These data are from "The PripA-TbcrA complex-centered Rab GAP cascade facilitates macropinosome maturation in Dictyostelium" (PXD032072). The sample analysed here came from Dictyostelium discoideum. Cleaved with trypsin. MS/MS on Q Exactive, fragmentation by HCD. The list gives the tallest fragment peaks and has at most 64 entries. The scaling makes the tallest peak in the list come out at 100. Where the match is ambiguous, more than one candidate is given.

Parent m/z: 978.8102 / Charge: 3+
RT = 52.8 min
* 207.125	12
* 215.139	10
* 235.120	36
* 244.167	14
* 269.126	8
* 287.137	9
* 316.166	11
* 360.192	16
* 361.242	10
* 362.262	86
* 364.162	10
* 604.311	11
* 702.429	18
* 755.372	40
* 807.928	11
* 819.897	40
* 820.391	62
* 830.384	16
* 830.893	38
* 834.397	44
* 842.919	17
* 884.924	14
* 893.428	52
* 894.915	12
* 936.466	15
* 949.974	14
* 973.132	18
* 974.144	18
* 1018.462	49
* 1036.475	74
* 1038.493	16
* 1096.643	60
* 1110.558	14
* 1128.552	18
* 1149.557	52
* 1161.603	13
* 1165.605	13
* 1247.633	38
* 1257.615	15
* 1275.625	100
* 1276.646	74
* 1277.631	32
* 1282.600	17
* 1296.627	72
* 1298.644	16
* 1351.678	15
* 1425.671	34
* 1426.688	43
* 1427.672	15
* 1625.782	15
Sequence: ELESSRPVETFPHEFLW(+15.99)TEEVNSR, 40%
Measured neutral mass: 2933.409 Da
Fragment ions: internal-PH-28 207.125, a2 215.139, internal-PH 235.120, internal-LW(+15.99) 316.166, internal-PHE 364.162, y5 604.311, b13^2 755.372, b14^2 819.897, y7 834.397, b15-17^2 884.924, b15^2 893.428, y14-18^2 894.915, b16^2 949.974, p-17^3 973.132, y8-18 1018.462, y8 1036.475, b10 1128.552, y9 1149.557, a11 1247.633, b11-18 1257.615, b11 1275.625, y10 1296.627, y11 1425.671